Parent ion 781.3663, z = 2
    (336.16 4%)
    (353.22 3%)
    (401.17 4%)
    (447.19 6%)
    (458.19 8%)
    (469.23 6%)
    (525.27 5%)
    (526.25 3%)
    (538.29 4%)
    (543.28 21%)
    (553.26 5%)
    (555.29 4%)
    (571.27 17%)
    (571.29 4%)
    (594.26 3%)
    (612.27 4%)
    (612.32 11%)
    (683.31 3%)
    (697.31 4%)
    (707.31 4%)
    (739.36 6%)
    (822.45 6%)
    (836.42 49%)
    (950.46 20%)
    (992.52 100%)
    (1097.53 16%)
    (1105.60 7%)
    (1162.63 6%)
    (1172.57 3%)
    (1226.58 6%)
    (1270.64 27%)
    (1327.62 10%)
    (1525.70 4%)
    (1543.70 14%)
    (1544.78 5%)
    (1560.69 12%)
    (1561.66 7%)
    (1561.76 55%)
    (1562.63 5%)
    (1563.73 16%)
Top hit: AYTEFNPSNYVEK (0.99)
PTMs: none
Calculated mass: 1560.7096 Da
Share of listed intensity explained: 26%
Bond coverage: 7 of 12
Precursor neutral mass: 1560.718 Da
Order not shown by the fragments: A1-Y2, S8-N9, Y10-K13
What each peak is: 538.29: y4, 739.36: y6, 836.42: y7, 950.46: y8, 1097.53: y9, 1226.58: y10, 1327.62: y11, 336.16: b3, 612.27: b5, 447.19: b4-H2O, 594.26: b5-H2O

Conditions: The sample was obtained from Chryseobacterium nematophagum. Experimental condition: material: culture supernatant (secreted proteins); time: overnight culture; extract: TCA precipitation. The peptides come from proteins digested with trypsin. The measurements were made on timsTOF HT.